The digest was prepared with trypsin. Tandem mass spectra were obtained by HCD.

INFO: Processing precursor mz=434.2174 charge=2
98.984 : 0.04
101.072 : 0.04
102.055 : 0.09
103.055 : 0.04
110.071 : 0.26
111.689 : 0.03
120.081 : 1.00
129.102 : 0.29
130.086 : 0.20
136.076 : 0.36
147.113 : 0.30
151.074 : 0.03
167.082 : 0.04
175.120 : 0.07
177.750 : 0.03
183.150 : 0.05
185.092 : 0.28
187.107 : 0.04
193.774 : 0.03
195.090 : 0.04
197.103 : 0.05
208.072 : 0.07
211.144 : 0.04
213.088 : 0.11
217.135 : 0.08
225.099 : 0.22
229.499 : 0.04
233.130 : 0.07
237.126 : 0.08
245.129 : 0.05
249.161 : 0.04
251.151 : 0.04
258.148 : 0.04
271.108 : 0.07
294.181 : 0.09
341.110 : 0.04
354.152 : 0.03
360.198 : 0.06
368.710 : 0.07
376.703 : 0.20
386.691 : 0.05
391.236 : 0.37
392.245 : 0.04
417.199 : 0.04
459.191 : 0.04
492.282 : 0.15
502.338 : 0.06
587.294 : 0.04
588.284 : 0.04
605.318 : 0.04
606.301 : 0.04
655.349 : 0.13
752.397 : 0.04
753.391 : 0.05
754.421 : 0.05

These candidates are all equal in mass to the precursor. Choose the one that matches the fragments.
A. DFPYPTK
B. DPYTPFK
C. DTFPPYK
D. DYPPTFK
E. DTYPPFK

Answer: B (DPYTPFK).

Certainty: 99%
Fragment ions: 147.11 y1 | 294.18 y2 | 391.24 y3 | 492.28 y4 | 655.35 y5 | 752.40 y6 | 376.70 y6 2+ | 213.09 b2 | 129.10 y1-H2O | 130.09 y1-NH3 | 459.19 b4-H2O | 185.09 a2 | 217.14 int. PF-CO | 245.13 int. PF | 120.08 imm. F | 136.08 imm. Y